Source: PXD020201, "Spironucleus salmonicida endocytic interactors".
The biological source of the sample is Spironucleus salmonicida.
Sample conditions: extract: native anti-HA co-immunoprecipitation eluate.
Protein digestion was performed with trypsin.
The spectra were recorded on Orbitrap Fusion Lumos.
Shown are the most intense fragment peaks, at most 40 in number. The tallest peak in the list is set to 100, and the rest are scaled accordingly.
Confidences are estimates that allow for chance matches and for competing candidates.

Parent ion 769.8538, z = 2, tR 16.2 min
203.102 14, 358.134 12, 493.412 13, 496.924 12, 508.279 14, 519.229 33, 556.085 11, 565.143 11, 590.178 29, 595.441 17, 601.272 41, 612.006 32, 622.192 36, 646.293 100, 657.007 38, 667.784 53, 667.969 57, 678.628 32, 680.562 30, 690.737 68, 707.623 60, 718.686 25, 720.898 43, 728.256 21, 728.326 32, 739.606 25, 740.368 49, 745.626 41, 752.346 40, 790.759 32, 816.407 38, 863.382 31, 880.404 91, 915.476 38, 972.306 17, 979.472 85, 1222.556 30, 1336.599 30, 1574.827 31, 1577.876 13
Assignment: TTNDQVQDEM[+15.9949]TLK
ID confidence: confident
Mods: oxidation on M10
Calculated monoisotopic mass: 1537.6930 Da
Mass error: +0.0 ppm
Intensity explained: 30%
Cleavages seen: 6 of 12
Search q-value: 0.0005
Protein: Uncharacterized protein (SS50377_16838, V6LG31)
Position in protein: 291-303
Species: Spironucleus salmonicida
Ions assigned: 203.10 is b2 | 358.13 is internal-NDQ | 508.28 is y4 | 752.35 is y6 | 816.41 is y7-CH4SO | 863.38 is y7-NH3 | 880.40 is y7 | 915.48 is y8-CH4SO | 979.47 is y8 | 1222.56 is y10 | 1336.60 is y11